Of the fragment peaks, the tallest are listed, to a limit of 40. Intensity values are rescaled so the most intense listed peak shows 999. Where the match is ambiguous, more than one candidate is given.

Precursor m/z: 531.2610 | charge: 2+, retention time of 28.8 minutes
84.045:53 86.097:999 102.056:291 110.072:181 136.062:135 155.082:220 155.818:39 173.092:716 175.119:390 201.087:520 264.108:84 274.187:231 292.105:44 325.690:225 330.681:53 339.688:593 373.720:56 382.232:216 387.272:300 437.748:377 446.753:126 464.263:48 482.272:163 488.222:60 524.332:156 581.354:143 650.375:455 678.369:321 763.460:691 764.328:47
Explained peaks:
175.119	y1
274.187	y2
387.272	y3
524.332	y4
581.354	y5
201.087	b2
650.375	y6-H3PO4
325.690	y6-H3PO4++
763.460	y7-H3PO4
382.232	y7-H3PO4++
446.753	y8-H3PO4++
173.092	a2
482.272	prec-H3PO4++
84.045	imm. E-H2O
86.097	imm. L/I
102.056	imm. E
110.072	imm. H
Match: AEIS(ph)GHIVR 0.99
Modifications: phosphorylation on S4 | Elemental formula: C42H73N14O16P | Calculated monoisotopic mass: 1060.5067 Da | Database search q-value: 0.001 | Observed mass: 1060.507 Da

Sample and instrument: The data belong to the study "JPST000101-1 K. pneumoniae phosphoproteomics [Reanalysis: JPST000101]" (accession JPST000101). organism=Klebsiella pneumoniae. Sample details: extract: phosphopeptide enrichment. Enzyme: trypsin. Acquired on TripleTOF 5600.